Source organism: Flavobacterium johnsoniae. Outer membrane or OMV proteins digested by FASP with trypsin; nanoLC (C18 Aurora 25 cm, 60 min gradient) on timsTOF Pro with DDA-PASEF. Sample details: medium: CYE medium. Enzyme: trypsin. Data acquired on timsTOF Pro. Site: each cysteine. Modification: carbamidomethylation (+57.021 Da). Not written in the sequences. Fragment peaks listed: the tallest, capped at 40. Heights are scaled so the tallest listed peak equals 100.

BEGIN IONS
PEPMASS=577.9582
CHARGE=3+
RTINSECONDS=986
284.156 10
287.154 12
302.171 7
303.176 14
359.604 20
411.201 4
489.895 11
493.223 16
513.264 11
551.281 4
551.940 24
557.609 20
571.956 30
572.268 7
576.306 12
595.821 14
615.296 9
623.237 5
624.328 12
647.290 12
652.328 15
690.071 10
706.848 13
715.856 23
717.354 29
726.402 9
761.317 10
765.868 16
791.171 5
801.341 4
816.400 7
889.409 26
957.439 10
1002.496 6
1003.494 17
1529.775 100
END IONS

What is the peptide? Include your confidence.
TTVQNSVLKDNNDQR (confident)

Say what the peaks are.
284.156 b3-H2O
302.171 b3
303.176 y2
551.281 y9++
571.956 prec-H2O+++
706.848 b13-NH3++
715.856 y12++
761.317 y6
889.409 y7
1002.496 y8
1529.775 y13

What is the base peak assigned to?
You are looking at y13 at m/z 1529.775, which corresponds to the last 13 residues (VQNSVLKDNNDQR), charge 1+.

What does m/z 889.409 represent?
m/z: 889.409 | Ion: y7 | Description: the last 7 residues (KDNNDQR), charge 1+